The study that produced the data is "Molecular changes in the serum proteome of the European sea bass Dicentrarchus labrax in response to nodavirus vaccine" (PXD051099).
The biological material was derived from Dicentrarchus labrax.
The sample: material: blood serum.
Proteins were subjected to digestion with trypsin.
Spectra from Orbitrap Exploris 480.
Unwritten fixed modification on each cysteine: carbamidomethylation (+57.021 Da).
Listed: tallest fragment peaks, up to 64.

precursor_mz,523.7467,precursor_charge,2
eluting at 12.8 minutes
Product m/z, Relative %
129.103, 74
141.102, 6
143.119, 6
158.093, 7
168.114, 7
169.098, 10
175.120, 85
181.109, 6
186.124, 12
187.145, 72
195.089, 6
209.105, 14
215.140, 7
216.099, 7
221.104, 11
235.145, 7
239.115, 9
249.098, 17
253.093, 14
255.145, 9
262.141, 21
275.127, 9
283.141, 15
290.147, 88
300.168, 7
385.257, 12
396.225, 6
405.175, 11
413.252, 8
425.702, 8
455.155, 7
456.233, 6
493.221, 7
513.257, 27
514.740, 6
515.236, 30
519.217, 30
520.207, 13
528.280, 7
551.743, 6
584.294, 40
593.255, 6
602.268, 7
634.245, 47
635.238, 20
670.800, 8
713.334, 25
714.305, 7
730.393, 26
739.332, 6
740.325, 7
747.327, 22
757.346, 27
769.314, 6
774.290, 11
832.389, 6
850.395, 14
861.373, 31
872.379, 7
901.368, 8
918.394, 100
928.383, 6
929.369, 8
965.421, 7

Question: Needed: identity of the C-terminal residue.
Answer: Residue: arginine (R).

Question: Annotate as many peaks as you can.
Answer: y1 +R (175.120), y2 +D (290.147), y3 +D (405.175), y4 +N (519.217), y5 +D (634.245), y6 +I (747.327), y7 +N (861.373), y8 +G (918.394), b2 +KG (186.124), b3 +N (300.168), b4 +I (413.252), b5 +D (528.280), b7 +ND (757.346), b8 +D (872.379), y1-NH3 (158.093), y8-NH3 (901.368), b2-H2O (168.114), b2-NH3 (169.098), b3-NH3 (283.141), b4-NH3 (396.225), b7-H2O (739.332), b7-NH3 (740.325), a4 (385.257), precursor-H2O++ (514.740), precursor-NH3++ (515.236)

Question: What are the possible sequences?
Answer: KGNIDNDDR (0.99)

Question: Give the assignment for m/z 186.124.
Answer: Peak at m/z 186.124, assigned b2: the first 2 residues (KG), charge 1+.

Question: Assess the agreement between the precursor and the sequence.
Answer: By calculation the m/z is 523.7467, which means an error of 0.0 ppm.

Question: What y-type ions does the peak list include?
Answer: y1, y2, y3, y4, y5, y6, y7 and y8.

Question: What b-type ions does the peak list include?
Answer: b2, b3, b4, b5, b7 and b8.